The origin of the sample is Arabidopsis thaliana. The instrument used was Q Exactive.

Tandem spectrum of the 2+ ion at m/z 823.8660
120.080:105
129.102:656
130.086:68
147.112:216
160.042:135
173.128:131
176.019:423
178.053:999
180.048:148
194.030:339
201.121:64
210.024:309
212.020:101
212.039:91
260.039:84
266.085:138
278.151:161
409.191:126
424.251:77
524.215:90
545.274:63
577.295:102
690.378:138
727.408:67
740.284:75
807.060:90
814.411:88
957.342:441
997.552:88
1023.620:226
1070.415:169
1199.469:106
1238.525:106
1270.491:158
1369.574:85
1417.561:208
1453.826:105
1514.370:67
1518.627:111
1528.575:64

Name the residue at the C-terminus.
Lysine, written K.

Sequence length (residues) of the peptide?
It contains 14 residues.

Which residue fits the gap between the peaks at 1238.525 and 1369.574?
Taking the difference yields 131.049, in agreement with methionine (M), residue mass 131.040.

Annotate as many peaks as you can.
{"129.10": "y1-H2O", "957.34": "y8", "147.11": "y1", "1417.56": "y12", "1070.42": "y9", "278.15": "y2", "1270.49": "y11", "690.38": "b6", "409.19": "y3", "1518.63": "y13", "1199.47": "y10", "1238.53": "b11", "120.08": "F immonium", "577.30": "b5", "524.22": "y4", "1369.57": "b12", "740.28": "y6", "130.09": "y1-NH3"}

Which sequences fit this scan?
KTFAEIGC[Carbamidomethyl]SEDMMK
Confidence: 0.99

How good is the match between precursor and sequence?
Theoretical m/z = 823.8648, thus error = +1.5 ppm.